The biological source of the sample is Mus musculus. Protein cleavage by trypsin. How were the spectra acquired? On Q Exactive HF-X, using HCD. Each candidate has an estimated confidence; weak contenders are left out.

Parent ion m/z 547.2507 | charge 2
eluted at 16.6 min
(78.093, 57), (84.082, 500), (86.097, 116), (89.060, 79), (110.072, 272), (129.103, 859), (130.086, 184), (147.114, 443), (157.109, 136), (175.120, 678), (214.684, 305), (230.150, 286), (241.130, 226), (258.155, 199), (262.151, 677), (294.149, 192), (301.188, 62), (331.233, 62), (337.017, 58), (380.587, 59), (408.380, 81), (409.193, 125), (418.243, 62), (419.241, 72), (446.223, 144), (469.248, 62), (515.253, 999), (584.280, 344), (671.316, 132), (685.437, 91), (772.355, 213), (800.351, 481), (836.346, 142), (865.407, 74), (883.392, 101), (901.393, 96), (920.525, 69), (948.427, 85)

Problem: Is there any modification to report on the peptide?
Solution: Yes. On the peptide: oxidation on M8.

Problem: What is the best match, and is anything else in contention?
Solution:
1. TRPNDSEM[Oxidation]K [confident]

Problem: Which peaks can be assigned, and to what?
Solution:
m/z 515.253: precursor-CH4SO²⁺
m/z 129.103: y1-H2O
m/z 84.082: K-NH3 immonium
m/z 800.351: b7
m/z 147.114: y1
m/z 584.280: b5
m/z 230.150: y2-CH4SO
m/z 241.130: b2-NH3
m/z 772.355: a7
m/z 258.155: b2
m/z 294.149: y2
m/z 130.086: y1-NH3
m/z 446.223: y4-CH4SO
m/z 836.346: y7
m/z 671.316: b6
m/z 883.392: b8-CH4SO
m/z 469.248: b4

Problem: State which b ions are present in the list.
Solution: b2, b4, b5, b6 and b7.

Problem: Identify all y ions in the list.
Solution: y1, y2 and y7.

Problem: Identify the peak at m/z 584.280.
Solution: The peak at m/z 584.280 is the ion b5, which here means the first 5 residues (TRPND), charge 1+.